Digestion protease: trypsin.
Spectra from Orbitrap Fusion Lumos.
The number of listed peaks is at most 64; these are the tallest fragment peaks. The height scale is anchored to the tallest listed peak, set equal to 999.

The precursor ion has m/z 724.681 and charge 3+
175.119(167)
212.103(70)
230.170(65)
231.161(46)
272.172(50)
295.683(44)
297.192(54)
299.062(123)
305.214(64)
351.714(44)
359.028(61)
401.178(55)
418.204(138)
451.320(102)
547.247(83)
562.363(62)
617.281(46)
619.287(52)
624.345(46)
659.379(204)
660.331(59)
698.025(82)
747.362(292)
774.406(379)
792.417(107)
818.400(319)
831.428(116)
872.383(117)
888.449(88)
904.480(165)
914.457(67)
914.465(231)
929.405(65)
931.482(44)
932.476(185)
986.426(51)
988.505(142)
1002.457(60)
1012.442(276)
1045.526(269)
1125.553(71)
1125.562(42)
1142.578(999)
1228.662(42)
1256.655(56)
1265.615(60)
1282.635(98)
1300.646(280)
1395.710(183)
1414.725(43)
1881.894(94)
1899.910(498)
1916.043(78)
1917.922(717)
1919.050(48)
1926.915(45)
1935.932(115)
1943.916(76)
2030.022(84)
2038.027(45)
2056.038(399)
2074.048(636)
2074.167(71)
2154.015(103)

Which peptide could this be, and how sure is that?
(tmtpro)-RES(ph)DGTPGGLASLENER (confidence 99%)

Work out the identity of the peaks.
y1 = 175.119, int PGG = 212.103, b1^2 = 231.161, b2^2 = 295.683, cleaved tag = 305.214, y3-17 = 401.178, y3 = 418.204, y4 = 547.247, a2 = 562.363, b3-98 = 659.379, y5 = 660.331, y6 = 747.362, b4-98 = 774.406, y7 = 818.400, b5-98 = 831.428, b4 = 872.383, y8-17 = 914.457, b5 = 929.405, y8 = 931.482, b6-98 = 932.476, y9 = 988.505, b6-18 = 1012.442, y10 = 1045.526, y11-17 = 1125.553, y11 = 1142.578, b10-98 = 1256.655, y13-18 = 1282.635, y13 = 1300.646, b12-98 = 1414.725